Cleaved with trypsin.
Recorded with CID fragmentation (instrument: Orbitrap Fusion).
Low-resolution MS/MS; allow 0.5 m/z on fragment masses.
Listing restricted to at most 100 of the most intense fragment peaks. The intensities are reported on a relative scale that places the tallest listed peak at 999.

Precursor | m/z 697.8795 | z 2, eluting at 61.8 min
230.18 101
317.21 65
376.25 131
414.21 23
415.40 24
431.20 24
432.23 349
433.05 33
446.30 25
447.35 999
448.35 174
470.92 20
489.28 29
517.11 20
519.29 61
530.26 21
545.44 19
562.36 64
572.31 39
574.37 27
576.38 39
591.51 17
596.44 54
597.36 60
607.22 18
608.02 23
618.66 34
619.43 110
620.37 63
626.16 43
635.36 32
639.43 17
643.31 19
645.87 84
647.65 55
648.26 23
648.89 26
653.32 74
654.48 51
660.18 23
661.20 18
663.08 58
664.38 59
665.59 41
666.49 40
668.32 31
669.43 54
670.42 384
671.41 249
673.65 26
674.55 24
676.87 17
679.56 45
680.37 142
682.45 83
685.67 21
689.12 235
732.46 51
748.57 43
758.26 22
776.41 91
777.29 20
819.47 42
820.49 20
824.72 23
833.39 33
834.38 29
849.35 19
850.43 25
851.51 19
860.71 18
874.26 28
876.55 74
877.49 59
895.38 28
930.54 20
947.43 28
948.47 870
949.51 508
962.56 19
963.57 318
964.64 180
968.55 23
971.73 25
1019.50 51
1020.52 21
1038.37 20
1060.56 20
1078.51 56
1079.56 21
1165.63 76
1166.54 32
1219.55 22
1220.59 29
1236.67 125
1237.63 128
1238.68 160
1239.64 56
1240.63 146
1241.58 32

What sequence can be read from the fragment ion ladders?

The precursor appears at m/z 697.8795 with charge 2+; its neutral mass is 1393.744 Da.

The y series goes from the C-terminus, and its starting value is water plus a proton (19.018):
y1 376.25: +357.23 = K(+229.16)
y2 447.35: +71.10 = A
y3 562.36: +115.01 = D
y4 619.43: +57.07 = G
y5 732.46: +113.03 = L/I
y6 819.47: +87.01 = S
y7 876.55: +57.08 = G
y8 963.57: +87.02 = S
y9 1078.51: +114.94 = D
Gap between the last y ion and the whole peptide (MH+): 316.24 = S with the terminal +229.16

Beginning at a proton (1.007), read the b ions from the N-terminus:
b1 317.21: +316.20 = S with the terminal +229.16
b2 432.23: +115.02 = D
b3 519.29: +87.06 = S
b4 576.38: +57.09 = G
b6 776.41: +200.03 = tentatively A + E, or L/I + S, or T + V, order unknown
b7 833.39: +56.98 = G
b8 948.47: +115.08 = D
b9 1019.50: +71.03 = A
Last b ion to MH+ minus water: 357.24 = K(+229.16)

So the match is [+229.1629]-SDSGSLGDAK[+229.1629], and its mass works out to 1393.745 Da. Caveat: nothing in these steps tells L from I.

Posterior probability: 0.99
Ions assigned: 317.21: b1, 376.25: y1, 414.21: b2-H2O, 432.23: b2, 433.05: b2 13C, 447.35: y2, 448.35: y2 13C, 519.29: b3, 562.36: y3, 576.38: b4, 619.43: y4, 635.36: a5, 689.12: prec-H2O++, 732.46: y5, 776.41: b6, 777.29: b6 13C, 819.47: y6, 820.49: y6 13C, 833.39: b7, 876.55: y7, 948.47: b8, 949.51: b8 13C, 963.57: y8, 964.64: y8 13C, 1019.50: b9, 1020.52: b9 13C, 1060.56: y9-H2O, 1078.51: y9, 1079.56: y9 13C